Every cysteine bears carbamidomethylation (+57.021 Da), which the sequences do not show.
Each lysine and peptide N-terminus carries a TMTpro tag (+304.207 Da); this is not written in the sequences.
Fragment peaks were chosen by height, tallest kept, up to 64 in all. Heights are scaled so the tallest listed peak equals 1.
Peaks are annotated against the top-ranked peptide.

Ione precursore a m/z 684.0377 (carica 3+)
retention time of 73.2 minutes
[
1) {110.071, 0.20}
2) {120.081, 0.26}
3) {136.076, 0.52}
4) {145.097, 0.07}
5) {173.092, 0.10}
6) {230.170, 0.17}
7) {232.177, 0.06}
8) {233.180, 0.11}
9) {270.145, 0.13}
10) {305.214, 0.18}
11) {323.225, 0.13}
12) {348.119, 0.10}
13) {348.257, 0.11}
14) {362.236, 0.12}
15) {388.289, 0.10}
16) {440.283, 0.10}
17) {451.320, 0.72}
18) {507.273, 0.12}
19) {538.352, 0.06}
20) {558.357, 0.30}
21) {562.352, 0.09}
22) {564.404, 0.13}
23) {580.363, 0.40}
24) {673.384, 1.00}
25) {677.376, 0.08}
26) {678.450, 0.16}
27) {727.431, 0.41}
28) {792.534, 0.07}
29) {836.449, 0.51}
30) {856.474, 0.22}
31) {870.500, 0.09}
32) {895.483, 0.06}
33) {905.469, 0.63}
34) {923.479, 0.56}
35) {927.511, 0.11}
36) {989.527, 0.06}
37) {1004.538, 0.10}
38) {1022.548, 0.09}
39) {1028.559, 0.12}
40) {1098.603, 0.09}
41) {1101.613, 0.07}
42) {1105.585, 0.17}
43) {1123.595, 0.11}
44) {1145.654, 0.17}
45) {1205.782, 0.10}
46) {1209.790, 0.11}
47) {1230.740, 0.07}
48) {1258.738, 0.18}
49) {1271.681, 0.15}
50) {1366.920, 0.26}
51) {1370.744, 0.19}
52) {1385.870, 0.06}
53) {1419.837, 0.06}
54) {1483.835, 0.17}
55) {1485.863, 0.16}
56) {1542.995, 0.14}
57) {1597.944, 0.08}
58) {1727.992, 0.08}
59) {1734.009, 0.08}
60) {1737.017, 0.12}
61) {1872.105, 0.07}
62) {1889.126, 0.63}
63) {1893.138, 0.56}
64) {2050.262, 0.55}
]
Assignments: y1 +K = 451.320; y2 +E = 580.363; y3 +F = 727.431; y4 +E = 856.474; y5 +A = 927.511; y6 +T = 1028.559; b1 +G = 362.236; b3 +PV = 558.357; b4 +D = 673.384; b5 +Y = 836.449; b6 +S = 923.479; b7 +V = 1022.548; b8 +T = 1123.595; y2-H2O = 562.352; b6-H2O = 905.469; b7-H2O = 1004.538; b8-H2O = 1105.585; a6 = 895.483; int TA-CO = 145.097; int TA = 173.092; imm(F) = 120.081; imm(Y) = 136.076; intact tag = 305.214
Peptide call: GPVDYSVTAEFEK - 99%
Modified residues: only the fixed ones | Elemental formula: C81[13C]14H146N16[15N]4O29 | Calculated mass: 2049.0916 Da | Share of listed intensity explained: 53% | Backbone bonds with an ion: 11 of 12 | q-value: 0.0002 | Observed mass: 2049.091 Da | Residues whose order the peaks leave open: P2-V3

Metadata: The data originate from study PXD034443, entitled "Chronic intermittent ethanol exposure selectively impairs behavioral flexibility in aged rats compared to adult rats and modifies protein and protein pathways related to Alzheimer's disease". Derived from Rattus norvegicus. Experimental condition: material: hippocampus; time: aged (70 weeks old at start); tmt mix: ethanol gavage and water gavage rats; fraction: 21. Protease for the digest: trypsin. The instrument in this experiment was Q Exactive HF.